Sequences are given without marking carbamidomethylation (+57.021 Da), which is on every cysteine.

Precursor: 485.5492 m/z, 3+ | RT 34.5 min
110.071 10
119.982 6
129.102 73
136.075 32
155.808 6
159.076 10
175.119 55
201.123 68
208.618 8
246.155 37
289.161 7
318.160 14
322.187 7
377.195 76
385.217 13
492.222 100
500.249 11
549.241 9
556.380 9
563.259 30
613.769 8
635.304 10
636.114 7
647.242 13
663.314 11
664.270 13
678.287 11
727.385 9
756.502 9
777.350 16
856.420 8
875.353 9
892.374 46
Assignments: {"175.12": "y1", "246.16": "y2", "377.20": "y3", "492.22": "y4", "563.26": "y5", "678.29": "y6", "613.77": "y10^2", "385.22": "b3", "500.25": "b4", "663.31": "b5", "777.35": "b6", "892.37": "b7", "875.35": "b7-NH3", "201.12": "a2", "549.24": "int RDYN", "136.08": "immonium Y"}
Proposed peptide: DIRDYNDADMAR, 0.99
Modified residues: none
Monoisotopic mass: 1453.6256 Da
Share of listed intensity explained: 71%
Backbone bonds with an ion: 10 of 11
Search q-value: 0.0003
Protein match: LRP chaperone MESD (MESD, Q14696)
Position in protein: 54-65
Protein's organism: Homo sapiens
Precursor neutral mass: 1453.626 Da
Order not fixed by the main ion series: D1-I2

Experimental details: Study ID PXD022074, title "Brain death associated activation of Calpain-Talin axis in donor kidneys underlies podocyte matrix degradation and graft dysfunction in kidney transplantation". This sample is of Homo sapiens origin. The sample: run type: fraction series; material: kidney cortex biopsy, pooled; fraction: gel slice 18. Protein cleavage by trypsin. What were the spectra measured on? Q Exactive HF.